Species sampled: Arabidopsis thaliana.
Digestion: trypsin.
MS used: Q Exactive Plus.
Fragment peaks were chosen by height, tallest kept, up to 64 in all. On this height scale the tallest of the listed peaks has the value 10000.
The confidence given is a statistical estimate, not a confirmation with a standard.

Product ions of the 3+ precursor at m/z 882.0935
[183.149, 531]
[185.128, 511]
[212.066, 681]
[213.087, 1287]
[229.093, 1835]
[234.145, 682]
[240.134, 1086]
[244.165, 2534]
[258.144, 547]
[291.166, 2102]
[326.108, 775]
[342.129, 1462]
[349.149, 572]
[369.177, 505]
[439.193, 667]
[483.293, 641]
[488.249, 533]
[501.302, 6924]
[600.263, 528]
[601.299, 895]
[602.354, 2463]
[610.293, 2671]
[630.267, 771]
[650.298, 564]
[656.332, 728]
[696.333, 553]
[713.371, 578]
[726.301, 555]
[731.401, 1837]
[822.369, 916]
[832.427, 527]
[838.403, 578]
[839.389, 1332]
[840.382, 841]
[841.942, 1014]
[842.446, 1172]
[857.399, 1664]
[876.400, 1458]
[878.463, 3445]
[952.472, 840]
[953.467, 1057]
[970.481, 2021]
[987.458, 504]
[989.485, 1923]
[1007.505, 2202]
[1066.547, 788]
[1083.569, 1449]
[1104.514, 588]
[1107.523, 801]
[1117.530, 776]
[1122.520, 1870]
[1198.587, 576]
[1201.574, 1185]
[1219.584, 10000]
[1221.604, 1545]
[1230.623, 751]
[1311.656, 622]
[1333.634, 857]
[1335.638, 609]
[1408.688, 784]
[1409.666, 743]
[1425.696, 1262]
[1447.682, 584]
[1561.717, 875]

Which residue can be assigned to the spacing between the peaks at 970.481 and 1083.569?
Taking the difference yields 113.088, in agreement with leucine or isoleucine (L/I), residue mass 113.084.

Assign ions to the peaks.
213.087 (int. PD), 229.093 (int. NN), 234.145 (y_2), 240.134 (b_2-H2O), 258.144 (b_2), 291.166 (y_3), 342.129 (int. PDE), 369.177 (b_3-H2O), 483.293 (y_5-H2O), 501.302 (y_5), 601.299 (y_11-H2O²⁺), 602.354 (y_6), 610.293 (y_11²⁺), 630.267 (b_5), 656.332 (b_11²⁺), 726.301 (b_6-H2O), 731.401 (y_7), 839.389 (b_7-H2O), 840.382 (b_7-NH3), 857.399 (b_7), 878.463 (y_8), 952.472 (b_8-H2O), 953.467 (b_8-NH3), 970.481 (b_8), 989.485 (y_9-H2O), 1007.505 (y_9), 1066.547 (b_9-NH3), 1083.569 (b_9), 1104.514 (y_10-H2O), 1122.520 (y_10), 1201.574 (y_11-H2O), 1219.584 (y_11), 1311.656 (b_11), 1333.634 (y_12), 1408.688 (b_12-NH3), 1425.696 (b_12), 1447.682 (y_13), 1561.717 (y_14)

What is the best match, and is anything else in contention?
{"EKEQDNLLLNNNPDEFETPLGSK": 0.99}

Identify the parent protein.
Flocculation FLO11-like protein (AXX17_At2g37080, A0A178VZ51), residues 45 to 67; the same sequence is also encoded elsewhere (other genes: 2).

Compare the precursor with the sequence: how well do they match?
Theory gives m/z 882.0961; the error is then -2.9 ppm.